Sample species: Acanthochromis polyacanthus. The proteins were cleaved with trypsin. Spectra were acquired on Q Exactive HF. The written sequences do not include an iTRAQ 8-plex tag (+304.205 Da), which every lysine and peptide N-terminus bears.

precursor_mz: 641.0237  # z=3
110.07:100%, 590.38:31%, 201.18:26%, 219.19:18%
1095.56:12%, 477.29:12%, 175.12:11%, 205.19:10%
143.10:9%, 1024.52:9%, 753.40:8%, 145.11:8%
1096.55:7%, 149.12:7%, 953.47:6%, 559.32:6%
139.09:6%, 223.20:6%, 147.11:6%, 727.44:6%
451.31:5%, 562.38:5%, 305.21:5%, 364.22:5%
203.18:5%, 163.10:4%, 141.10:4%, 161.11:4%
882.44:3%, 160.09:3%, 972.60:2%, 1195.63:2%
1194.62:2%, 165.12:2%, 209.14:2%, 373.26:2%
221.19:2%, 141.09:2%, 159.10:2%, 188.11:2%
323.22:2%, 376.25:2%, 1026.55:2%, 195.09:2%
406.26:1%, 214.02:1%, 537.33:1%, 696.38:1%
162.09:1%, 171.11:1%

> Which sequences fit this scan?
TALHVAAAEGHGEVVR
Conf.: 99%

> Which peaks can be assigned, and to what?
m/z 110.07: Imm-H
m/z 171.11: VA internal
m/z 175.12: y1
m/z 195.09: GH internal
m/z 305.21: whole tag
m/z 364.22: b4^2
m/z 373.26: y3
m/z 406.26: b1
m/z 477.29: b2
m/z 559.32: y5
m/z 562.38: a3
m/z 590.38: b3
m/z 696.38: y6
m/z 727.44: b4
m/z 753.40: y7
m/z 882.44: y8
m/z 953.47: y9
m/z 1024.52: y10
m/z 1095.56: y11
m/z 1194.62: y12
m/z 1195.63: y12 isotope

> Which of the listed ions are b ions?
b1, b2, b3 and b4.

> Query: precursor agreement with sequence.
The theoretical value, m/z 641.0234, yields a relative error of +0.4 ppm.

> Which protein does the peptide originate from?
glutaminase (A0A3Q1FYS6), residues 457 to 472.

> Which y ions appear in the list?
y1, y3, y5, y6, y7, y8, y9, y10, y11 and y12.